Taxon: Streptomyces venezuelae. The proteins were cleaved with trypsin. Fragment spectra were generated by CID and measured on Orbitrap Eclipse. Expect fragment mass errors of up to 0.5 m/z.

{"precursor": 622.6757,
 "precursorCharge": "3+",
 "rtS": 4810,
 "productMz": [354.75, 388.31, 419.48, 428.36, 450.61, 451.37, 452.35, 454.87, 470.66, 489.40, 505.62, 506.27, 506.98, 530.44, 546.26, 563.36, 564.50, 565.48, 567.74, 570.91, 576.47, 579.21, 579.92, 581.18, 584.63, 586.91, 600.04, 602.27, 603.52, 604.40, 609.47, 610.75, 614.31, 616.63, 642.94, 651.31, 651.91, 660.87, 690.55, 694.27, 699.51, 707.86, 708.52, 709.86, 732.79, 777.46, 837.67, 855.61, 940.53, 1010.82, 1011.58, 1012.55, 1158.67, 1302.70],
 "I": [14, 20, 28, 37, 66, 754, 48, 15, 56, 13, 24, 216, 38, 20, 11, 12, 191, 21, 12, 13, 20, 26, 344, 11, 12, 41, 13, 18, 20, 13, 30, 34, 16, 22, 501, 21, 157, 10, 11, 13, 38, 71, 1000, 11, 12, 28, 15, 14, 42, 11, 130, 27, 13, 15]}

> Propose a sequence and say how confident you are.
[+304.2071]-DLDEYAFSGLK[+304.2071] [very strong, 99%]

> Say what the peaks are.
y5-H2O++ 419.48, y5++ 428.36, y1 451.37, y1 M+1 452.35, b6++ 506.27, y2 564.50, y2 M+1 565.48, b7++ 579.92, b9-H2O++ 642.94, b9++ 651.91, b10-H2O++ 699.51, y4 708.52, b4 777.46, y5 855.61, b5 940.53, b6 1011.58, b6 M+1 1012.55, b7 1158.67, b9 1302.70

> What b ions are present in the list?
b4, b5, b6, b7 and b9.

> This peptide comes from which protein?
DNA-binding response regulator (DEJ50_18210, A0A5P2D2Z9), residues 86 to 96; the same sequence is also encoded elsewhere (other genes: 5).

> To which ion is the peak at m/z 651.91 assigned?
mz=651.91; ion=b9++; description=the first 9 residues (DLDEYAFSG), charge 2+